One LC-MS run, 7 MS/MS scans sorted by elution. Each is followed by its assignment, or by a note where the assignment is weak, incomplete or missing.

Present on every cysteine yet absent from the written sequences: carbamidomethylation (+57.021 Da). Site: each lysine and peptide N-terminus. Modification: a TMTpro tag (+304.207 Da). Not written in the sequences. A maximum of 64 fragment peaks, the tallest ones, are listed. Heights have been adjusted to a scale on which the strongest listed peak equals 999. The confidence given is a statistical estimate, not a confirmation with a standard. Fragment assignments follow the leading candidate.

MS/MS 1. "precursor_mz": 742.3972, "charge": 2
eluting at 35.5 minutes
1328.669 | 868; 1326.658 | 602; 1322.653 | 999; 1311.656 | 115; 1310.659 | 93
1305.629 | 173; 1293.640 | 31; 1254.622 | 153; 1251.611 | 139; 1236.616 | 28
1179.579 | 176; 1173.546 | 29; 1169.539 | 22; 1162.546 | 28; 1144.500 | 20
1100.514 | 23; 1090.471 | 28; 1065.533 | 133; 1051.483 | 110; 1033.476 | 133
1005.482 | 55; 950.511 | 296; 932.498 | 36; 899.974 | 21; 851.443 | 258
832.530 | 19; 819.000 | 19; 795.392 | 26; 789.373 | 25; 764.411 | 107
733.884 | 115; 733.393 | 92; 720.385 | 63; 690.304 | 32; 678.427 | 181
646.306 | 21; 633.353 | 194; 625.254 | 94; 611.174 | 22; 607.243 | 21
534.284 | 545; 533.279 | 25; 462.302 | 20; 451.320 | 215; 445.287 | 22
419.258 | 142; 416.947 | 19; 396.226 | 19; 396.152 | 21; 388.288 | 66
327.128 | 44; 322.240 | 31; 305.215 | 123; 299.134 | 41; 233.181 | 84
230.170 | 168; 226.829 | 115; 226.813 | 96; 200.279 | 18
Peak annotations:
* 305.215 = whole tag
* 419.258 = b1
* 451.320 = y1
* 534.284 = b2
* 633.353 = b3
* 720.385 = b4
* 733.393 = precursor-H2O(2+)
* 733.884 = precursor-NH3(2+)
* 764.411 = y4
* 851.443 = y5
* 932.498 = y6-H2O
* 950.511 = y6
* 1005.482 = a7
* 1033.476 = b7
* 1065.533 = y7
Putative IDs:
  NDVSD(-h2o)SEK [40%]
  NDVSDS(-h2o)EK [25%]
  NDVSDSE(-h2o)K [25%]
The site of the modification is ambiguous.

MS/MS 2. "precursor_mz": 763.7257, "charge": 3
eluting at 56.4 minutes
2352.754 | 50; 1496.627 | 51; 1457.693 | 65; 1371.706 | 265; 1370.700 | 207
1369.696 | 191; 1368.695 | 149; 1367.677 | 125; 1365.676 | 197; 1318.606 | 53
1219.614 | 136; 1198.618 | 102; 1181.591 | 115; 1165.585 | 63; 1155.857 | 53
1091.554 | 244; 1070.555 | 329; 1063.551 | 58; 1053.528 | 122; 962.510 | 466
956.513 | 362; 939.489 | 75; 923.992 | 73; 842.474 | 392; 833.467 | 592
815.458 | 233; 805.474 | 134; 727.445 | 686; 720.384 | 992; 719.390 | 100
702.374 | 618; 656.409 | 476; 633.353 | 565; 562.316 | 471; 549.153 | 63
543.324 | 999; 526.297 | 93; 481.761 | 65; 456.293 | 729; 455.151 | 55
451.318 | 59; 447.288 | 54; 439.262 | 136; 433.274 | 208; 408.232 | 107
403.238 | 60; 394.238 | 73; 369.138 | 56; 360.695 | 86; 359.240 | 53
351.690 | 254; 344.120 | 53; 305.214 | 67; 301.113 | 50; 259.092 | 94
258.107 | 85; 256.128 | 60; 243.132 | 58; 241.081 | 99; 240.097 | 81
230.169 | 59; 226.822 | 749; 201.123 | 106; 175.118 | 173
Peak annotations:
* 175.118 = y1
* 201.123 = SL internal
* 240.097 = EQ-H2O internal
* 241.081 = EE-H2O internal
* 243.132 = LE internal
* 256.128 = SPA internal
* 258.107 = EQ internal
* 259.092 = EE internal
* 301.113 = NDA internal
* 305.214 = whole tag
* 344.120 = NND internal
* 359.240 = y3
* 433.274 = b1
* 439.262 = y4-NH3
* 456.293 = y4
* 526.297 = y5-NH3
* 543.324 = y5
* 562.316 = b2
* 633.353 = b3
* 656.409 = y6
* 702.374 = b4-H2O
* 720.384 = b4
* 727.445 = y7
* 805.474 = a5
* 815.458 = b5-H2O
* 833.467 = b5
* 842.474 = y8
* 939.489 = y9-NH3
* 956.513 = y9
* 962.510 = b6
* 1053.528 = y10-NH3
* 1070.555 = y10
* 1091.554 = b7
* 1181.591 = y11-NH3
* 1198.618 = y11
* 1219.614 = b8
Putative IDs:
  QQ(deam)ASLEEQNNDALSPAIR [95%]
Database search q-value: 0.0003

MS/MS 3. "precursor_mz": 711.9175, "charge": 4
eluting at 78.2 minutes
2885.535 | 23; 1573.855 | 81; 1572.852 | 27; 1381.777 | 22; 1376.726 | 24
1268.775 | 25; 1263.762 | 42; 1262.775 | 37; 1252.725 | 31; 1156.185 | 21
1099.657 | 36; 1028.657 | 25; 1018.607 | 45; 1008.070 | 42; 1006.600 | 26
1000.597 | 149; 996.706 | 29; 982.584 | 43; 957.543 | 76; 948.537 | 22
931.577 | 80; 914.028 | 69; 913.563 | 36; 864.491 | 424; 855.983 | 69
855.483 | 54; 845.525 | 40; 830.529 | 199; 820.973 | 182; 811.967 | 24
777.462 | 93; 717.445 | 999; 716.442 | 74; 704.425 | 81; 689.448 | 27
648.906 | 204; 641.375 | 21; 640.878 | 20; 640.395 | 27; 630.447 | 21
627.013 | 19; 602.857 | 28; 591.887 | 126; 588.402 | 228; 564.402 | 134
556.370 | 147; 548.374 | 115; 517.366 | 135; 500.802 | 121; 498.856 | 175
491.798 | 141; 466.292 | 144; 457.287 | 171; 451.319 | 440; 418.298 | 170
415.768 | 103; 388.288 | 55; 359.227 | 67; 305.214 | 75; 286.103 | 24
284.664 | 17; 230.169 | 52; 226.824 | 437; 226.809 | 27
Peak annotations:
* 305.214 = whole tag
* 418.298 = b1
* 451.319 = y1
* 498.856 = y3(2+)
* 517.366 = b2
* 556.370 = y4(2+)
* 564.402 = y2
* 588.402 = b3
* 591.887 = y5(2+)
* 640.395 = y6-NH3(2+)
* 648.906 = y6(2+)
* 689.448 = a4
* 704.425 = y7-H2O(2+)
* 717.445 = b4
* 777.462 = y8(2+)
* 811.967 = y9-H2O(2+)
* 820.973 = y9(2+)
* 830.529 = b5
* 855.483 = y10-H2O(2+)
* 855.983 = y10-NH3(2+)
* 864.491 = y10(2+)
* 913.563 = b6-H2O
* 914.028 = y11(2+)
* 931.577 = b6
* 948.537 = y12-H2O(2+)
* 957.543 = y12(2+)
* 996.706 = y3
* 1000.597 = b7-H2O
* 1008.070 = y13(2+)
* 1018.607 = b7
* 1099.657 = b8-H2O
Putative IDs:
  LVAEITSVSSQQ(deam)NADKLK [45%]
  LVAEITSVSSQ(deam)QNADKLK [35%]
  LVAEITSVSSQQN(deam)ADKLK [20%]
The site of the modification is ambiguous.

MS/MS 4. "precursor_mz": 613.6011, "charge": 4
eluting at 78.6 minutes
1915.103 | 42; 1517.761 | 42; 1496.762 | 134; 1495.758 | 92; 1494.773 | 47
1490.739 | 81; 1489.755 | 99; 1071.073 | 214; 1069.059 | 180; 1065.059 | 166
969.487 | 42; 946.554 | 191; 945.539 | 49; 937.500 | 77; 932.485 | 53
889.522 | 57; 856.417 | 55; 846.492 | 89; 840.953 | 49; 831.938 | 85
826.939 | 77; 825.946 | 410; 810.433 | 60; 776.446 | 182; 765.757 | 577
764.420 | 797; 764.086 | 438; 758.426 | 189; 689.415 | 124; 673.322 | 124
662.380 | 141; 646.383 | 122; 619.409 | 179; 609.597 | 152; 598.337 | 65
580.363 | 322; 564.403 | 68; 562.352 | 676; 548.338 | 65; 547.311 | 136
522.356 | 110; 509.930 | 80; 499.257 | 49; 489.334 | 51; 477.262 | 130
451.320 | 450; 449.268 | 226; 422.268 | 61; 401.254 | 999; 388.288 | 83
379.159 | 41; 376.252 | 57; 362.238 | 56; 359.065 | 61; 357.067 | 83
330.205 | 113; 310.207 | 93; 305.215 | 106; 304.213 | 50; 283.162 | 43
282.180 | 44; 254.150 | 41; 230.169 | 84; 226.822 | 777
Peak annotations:
* 282.180 = PIA internal
* 304.213 = y2(2+)
* 305.215 = whole tag
* 362.238 = b1
* 401.254 = y4(2+)
* 449.268 = b2
* 499.257 = y10(3+)
* 562.352 = b3
* 598.337 = y13(3+)
* 831.938 = y12-NH3(2+)
* 945.539 = y14(2+)
* 1495.758 = y10
* 1496.762 = y10+i
Putative IDs:
  GSLPIALDEVITDGHKR with a sodium ion in place of a proton (+21.982 Da); the site is not settled [40%]

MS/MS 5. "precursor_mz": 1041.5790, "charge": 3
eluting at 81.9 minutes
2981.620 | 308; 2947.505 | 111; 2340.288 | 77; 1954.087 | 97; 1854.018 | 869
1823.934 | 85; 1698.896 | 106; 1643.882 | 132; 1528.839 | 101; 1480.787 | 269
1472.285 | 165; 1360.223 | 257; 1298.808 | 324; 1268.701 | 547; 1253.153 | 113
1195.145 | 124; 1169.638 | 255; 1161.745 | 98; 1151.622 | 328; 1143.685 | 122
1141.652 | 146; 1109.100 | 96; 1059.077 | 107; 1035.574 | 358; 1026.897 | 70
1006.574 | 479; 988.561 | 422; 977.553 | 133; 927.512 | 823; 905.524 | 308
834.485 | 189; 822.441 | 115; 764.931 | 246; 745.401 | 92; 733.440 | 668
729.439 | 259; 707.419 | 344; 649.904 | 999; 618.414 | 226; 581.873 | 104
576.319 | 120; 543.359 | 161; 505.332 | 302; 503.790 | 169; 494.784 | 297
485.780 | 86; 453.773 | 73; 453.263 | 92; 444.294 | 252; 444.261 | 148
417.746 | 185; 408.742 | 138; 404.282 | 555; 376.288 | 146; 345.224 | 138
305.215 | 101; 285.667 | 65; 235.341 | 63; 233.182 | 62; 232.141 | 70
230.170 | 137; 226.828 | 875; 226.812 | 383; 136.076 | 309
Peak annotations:
* 136.076 = immonium Y
* 232.141 = y2
* 305.215 = whole tag
* 345.224 = y3
* 376.288 = a1
* 404.282 = b1
* 444.294 = y4
* 505.332 = b2
* 543.359 = y5
* 618.414 = b3
* 649.904 = y8(2+)
* 707.419 = y9(2+)
* 729.439 = y6
* 733.440 = b4
* 764.931 = y10(2+)
* 822.441 = y11(2+)
* 834.485 = b5
* 905.524 = b6
* 927.512 = y13(2+)
* 988.561 = b7-H2O
* 1006.574 = b7
* 1035.574 = precursor-NH3(3+)
* 1109.100 = y16(2+)
* 1151.622 = b8-H2O
* 1161.745 = y7
* 1169.638 = b8
* 1195.145 = y18(2+)
* 1268.701 = b9
* 1298.808 = y8
* 1528.839 = y10
* 1643.882 = y11
* 1823.934 = b14
* 1854.018 = y13
Putative IDs:
  VTLDTATYVPIDDDHKWVVLGR at M+1 [99%]
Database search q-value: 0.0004

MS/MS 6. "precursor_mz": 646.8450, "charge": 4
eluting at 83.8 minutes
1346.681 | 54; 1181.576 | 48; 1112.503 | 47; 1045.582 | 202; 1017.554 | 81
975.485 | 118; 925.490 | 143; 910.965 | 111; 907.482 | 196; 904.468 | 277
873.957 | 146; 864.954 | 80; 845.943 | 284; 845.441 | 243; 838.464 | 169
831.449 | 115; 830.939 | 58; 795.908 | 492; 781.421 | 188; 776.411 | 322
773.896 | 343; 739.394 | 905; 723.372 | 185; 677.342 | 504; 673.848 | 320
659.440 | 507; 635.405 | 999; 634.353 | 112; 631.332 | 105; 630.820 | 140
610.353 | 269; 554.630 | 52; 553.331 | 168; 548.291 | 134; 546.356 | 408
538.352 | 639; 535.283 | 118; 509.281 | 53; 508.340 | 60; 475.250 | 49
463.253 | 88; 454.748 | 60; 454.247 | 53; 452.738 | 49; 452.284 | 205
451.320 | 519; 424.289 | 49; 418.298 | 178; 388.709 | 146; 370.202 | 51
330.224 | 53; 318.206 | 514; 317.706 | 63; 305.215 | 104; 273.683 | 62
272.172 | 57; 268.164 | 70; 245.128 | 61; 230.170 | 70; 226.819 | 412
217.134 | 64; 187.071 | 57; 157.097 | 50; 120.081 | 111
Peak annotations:
* 120.081 = immonium F
* 187.071 = GE internal
* 217.134 = PF-CO internal
* 245.128 = PF internal
* 305.215 = whole tag
* 318.206 = y3(2+)
* 424.289 = a1
* 451.320 = y1
* 452.284 = b1
* 538.352 = y2
* 553.331 = b2
* 610.353 = b3
* 635.405 = y3
* 723.372 = y10(2+)
* 739.394 = b4
* 773.896 = y11(2+)
* 838.464 = b5
* 864.954 = y13-H2O(2+)
* 873.957 = y13(2+)
* 907.482 = b6-H2O
* 925.490 = b6
Putative IDs:
  FTGEVSLTGQPFVMEPSK and a sodium ion in place of a proton (+21.982 Da), position not fixed by the fragments [90%]

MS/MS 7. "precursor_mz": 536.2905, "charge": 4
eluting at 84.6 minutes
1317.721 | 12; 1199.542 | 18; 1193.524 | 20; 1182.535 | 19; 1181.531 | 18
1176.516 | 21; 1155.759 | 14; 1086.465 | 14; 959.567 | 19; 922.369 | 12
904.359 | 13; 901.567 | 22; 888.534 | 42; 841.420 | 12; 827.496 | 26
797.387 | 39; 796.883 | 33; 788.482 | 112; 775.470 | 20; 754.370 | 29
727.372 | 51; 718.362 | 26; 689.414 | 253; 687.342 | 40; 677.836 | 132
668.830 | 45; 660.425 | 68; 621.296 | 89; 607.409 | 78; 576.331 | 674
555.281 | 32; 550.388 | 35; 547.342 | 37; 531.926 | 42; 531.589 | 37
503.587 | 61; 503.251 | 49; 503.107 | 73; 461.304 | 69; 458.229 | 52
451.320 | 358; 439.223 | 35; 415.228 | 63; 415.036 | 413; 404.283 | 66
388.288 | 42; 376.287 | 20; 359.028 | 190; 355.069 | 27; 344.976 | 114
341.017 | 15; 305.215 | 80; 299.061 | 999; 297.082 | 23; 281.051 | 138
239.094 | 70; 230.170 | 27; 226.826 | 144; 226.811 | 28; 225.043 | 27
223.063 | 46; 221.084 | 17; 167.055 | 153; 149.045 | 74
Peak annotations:
* 305.215 = whole tag
* 376.287 = a1
* 404.283 = b1
* 451.320 = y1
* 461.304 = b2
* 550.388 = y2
* 576.331 = b3
* 607.409 = y3
* 621.296 = y8(2+)
* 668.830 = y9-H2O(2+)
* 677.836 = y9(2+)
* 689.414 = b4
* 718.362 = y10-H2O(2+)
* 727.372 = y10(2+)
* 788.482 = b5
* 827.496 = y5
* 841.420 = y12(2+)
* 901.567 = b6
Putative IDs:
  VGDIVIFNDGYGVK and a calcium ion in place of two protons (+37.947 Da), position not fixed by the fragments [90%]

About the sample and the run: The enzyme used for digestion was trypsin. Spectra were acquired on Orbitrap Fusion Lumos.